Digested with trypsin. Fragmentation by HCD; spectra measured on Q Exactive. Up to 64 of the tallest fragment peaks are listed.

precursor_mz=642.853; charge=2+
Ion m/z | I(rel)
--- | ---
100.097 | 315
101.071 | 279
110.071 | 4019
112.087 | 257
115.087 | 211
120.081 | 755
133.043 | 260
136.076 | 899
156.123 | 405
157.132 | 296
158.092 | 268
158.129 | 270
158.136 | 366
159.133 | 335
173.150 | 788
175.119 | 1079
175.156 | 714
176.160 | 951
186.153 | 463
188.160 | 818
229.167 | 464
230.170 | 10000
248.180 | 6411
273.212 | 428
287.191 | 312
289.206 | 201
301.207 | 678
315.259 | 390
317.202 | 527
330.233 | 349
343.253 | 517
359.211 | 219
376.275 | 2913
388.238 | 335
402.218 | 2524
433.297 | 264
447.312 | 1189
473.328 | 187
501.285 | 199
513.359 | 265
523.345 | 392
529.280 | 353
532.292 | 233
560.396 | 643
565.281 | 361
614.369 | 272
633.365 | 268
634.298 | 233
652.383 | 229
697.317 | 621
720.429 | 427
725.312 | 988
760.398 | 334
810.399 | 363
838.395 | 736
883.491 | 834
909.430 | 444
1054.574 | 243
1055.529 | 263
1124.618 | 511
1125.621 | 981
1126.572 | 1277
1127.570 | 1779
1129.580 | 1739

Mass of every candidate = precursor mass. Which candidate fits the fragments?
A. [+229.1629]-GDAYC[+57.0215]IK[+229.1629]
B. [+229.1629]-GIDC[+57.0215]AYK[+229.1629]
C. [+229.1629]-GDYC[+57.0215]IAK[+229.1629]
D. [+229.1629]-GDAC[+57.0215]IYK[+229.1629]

Result: C, [+229.1629]-GDYC[+57.0215]IAK[+229.1629].

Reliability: very high, 99%
Labelled peaks: 133.04 C(cam) immonium; 136.08 Y immonium; 230.17 cleaved tag; 287.19 b(1); 376.28 y(1); 402.22 b(2); 447.31 y(2); 560.40 y(3); 565.28 b(3); 697.32 a(4); 720.43 y(4); 725.31 b(4); 810.40 a(5); 838.40 b(5); 883.49 y(5); 909.43 b(6)